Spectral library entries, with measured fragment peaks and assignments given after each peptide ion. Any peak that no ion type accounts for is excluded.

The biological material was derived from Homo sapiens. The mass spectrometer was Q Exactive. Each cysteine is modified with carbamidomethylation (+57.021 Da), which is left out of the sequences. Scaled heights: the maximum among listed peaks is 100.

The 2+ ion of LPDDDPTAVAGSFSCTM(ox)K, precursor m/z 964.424
{183.148, 13} (a2)
{211.143, 13} (b2)
{213.086, 15} (int PD)
{294.147, 12} (y2)
{326.170, 12} (b3)
{328.113, 20} (int PDD)
{441.195, 23} (b4)
{443.140, 100} (int PDDD)
{528.230, 18} (a5)
{556.224, 97} (b5)
{642.260, 13} (y5)
{825.374, 20} (b8)
{869.385, 18} (y8-CH4SO)
{875.881, 16} (y17-CH4SO++)
{876.367, 17} (y7)
{907.883, 20} (y17++)
{908.377, 26} (y17++ isotope)
{924.432, 18} (b9)
{932.426, 43} (p-CH4SO++)
{933.382, 43} (y8)
{940.416, 43} (y9-CH4SO)
{955.431, 19} (p-H2O++)
{1004.414, 68} (y9)
{1039.485, 18} (y10-CH4SO)
{1103.485, 29} (y10)
{1174.523, 15} (y11)
{1308.623, 35} (y13-CH4SO)
{1372.620, 59} (y13)
Reliability: high

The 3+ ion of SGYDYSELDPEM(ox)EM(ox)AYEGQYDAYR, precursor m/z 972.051
{227.102, 10} (int PE)
{251.103, 10} (int YS)
{277.084, 12} (int EM(ox))
{279.097, 15} (int YD)
{308.124, 14} (b3)
{338.182, 17} (y2)
{374.138, 21} (int PEM(ox))
{405.140, 14} (b4-H2O)
{409.219, 38} (y3)
{423.151, 36} (b4)
{503.178, 21} (int PEM(ox)E)
{524.243, 17} (y4)
{558.221, 13} (a5)
{586.216, 28} (b5)
{650.211, 18} (int PEM(ox)EM(ox))
{673.245, 9} (b6)
{687.307, 35} (y5)
{721.251, 14} (int PEM(ox)EM(ox)A)
{802.291, 13} (b7)
{815.367, 11} (y6)
{872.387, 100} (y7)
{910.872, 17} (y15-CH4SO++)
{911.373, 33} (y15-CH4SO++ isotope)
{915.375, 14} (b8)
{942.873, 43} (y15++)
{1001.430, 74} (y8)
{1030.400, 29} (b9)
{1164.492, 53} (y9)
{1235.534, 36} (y10)
{1382.561, 11} (y11)
Reliability: high

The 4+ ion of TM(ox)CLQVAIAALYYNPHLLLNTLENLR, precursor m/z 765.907
{235.118, 21} (int PH)
{256.164, 20} (int AIA)
{277.154, 9} (int LY)
{327.133, 9} (int YY)
{348.197, 9} (int PHL)
{375.169, 40} (int YNP)
{402.243, 9} (y3)
{522.202, 10} (b4)
{531.288, 17} (y4)
{644.371, 12} (y5)
{650.261, 47} (b5)
{668.389, 28} (y11++)
{716.915, 63} (y12++)
{745.416, 13} (y6)
{749.330, 45} (b6)
{773.934, 13} (y13++)
{802.353, 17} (b7-H2O)
{820.366, 100} (b7)
{855.468, 36} (y14++)
{859.459, 29} (y7)
{933.451, 13} (b8)
{936.999, 74} (y15++)
{972.542, 36} (y8)
{985.026, 8} (y16-NH3++)
{993.541, 39} (y16++)
{1029.060, 43} (y17++)
{1064.580, 38} (y18++)
{1075.526, 10} (b10)
{1085.626, 54} (y9)
{1121.126, 11} (y19++)
{1198.710, 38} (y10)
{1335.775, 15} (y11)
{1432.821, 50} (y12)
{1546.869, 11} (y13)
Reliability: high

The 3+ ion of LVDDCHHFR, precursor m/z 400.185
{86.097, 100} (imm L/I)
{110.072, 55} (imm H)
{120.081, 5} (imm F)
{133.043, 11} (imm C(cam))
{175.119, 34} (y1)
{185.165, 48} (a2)
{213.160, 9} (b2)
{215.104, 4} (int VD)
{298.098, 6} (int CH)
{298.657, 12} (y4++)
{322.187, 27} (y2)
{378.673, 25} (y5++)
{436.186, 23} (y6++)
{459.246, 39} (y3)
{493.699, 58} (y7++)
{543.234, 28} (y8++)
{596.302, 15} (y4)
{756.334, 7} (y5)
Reliability: high